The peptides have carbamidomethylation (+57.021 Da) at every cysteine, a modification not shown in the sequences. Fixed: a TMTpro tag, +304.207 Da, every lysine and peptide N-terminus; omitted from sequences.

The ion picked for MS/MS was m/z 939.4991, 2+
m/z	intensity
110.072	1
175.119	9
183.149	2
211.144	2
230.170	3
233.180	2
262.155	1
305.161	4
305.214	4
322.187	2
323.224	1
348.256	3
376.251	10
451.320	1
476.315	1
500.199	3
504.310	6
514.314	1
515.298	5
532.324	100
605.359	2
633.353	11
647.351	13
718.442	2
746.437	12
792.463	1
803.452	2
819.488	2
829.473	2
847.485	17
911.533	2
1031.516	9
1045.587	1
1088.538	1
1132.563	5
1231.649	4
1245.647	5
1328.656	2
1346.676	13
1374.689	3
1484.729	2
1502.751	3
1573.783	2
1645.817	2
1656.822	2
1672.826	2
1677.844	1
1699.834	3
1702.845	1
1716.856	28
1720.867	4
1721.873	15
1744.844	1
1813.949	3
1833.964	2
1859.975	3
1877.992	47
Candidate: AQELTPTADDPIFR
Est. probability: 99%
Not ruled out: none in contention
Chemical formula: C77[13C]7H133N19[15N]2O27
Mass error: -1.0 ppm
Cleavages seen: 10 of 13
Measured neutral mass: 1876.984 Da
Order not shown by the fragments: P6-T7, A8-D9, P11-I12
Labelled peaks:
y1	175.119
int PI-CO	183.149
int PI	211.144
y2-NH3	305.161
whole tag	305.214
y2	322.187
a1	348.256
b1	376.251
a2	476.315
int PTADD	500.199
b2	504.310
y4-H2O	514.314
y4-NH3	515.298
y4	532.324
a3	605.359
b3	633.353
y5	647.351
a4	718.442
b4	746.437
a5	819.488
b5-H2O	829.473
b5	847.485
y9	1031.516
b7	1045.587
y10	1132.563
b9	1231.649
y11	1245.647
b10-H2O	1328.656
b10	1346.676
y12	1374.689
y13-H2O	1484.729
y13	1502.751
parent	1877.992

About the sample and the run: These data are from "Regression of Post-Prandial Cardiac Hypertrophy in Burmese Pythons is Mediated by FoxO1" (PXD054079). The sample was obtained from Python bivittatus. Protease used: trypsin. Spectrometer: Q Exactive HF-X. Peaks come from MaxQuant's processed lists, in which most multiply charged fragments are given as 1+.